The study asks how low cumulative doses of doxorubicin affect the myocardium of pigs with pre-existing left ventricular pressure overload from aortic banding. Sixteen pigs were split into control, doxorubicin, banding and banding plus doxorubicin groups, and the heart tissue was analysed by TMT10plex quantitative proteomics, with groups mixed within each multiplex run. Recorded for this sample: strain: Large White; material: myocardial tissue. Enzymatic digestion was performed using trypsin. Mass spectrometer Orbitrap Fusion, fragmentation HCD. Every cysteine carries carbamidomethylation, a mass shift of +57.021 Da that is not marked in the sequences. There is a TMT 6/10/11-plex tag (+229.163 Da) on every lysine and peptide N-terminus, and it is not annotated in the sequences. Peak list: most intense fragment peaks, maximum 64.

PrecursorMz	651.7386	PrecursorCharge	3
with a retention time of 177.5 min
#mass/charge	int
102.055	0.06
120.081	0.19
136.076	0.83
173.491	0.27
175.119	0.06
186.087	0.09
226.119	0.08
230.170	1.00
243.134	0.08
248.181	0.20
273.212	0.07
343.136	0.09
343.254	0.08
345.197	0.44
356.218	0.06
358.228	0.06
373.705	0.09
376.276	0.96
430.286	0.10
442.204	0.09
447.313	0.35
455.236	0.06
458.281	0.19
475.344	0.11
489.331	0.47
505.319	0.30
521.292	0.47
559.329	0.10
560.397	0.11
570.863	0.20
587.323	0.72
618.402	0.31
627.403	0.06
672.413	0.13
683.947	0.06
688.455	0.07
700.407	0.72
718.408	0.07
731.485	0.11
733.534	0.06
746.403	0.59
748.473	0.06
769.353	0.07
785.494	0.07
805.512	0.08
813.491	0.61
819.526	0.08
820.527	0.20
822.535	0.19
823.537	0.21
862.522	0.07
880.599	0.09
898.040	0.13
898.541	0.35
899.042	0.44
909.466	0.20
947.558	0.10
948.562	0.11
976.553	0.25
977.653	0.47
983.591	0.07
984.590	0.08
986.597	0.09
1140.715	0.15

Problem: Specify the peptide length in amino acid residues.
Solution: It contains 10 residues.

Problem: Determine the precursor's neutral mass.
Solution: Applying (m/z − 1.00728) × 3 yields 1952.194 Da.

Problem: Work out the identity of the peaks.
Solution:
* 376.276 = y1
* 733.534 = y2
* 880.599 = y3
* 977.653 = y4
* 489.331 = y4^2
* 1140.715 = y5
* 570.863 = y5^2
* 627.403 = y6^2
* 683.947 = y7^2
* 748.473 = y8^2
* 345.197 = b1
* 458.281 = b2
* 587.323 = b3
* 700.407 = b4
* 813.491 = b5
* 976.553 = b6
* 430.286 = a2
* 559.329 = a3
* 672.413 = a4
* 785.494 = a5
* 948.562 = a6
* 243.134 = int(LE)
* 356.218 = int(LEL)
* 102.055 = immonium E
* 120.081 = immonium F
* 136.076 = immonium Y
* 230.170 = tag ion

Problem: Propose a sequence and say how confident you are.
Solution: {"DLELLYPFKK": "almost certain"}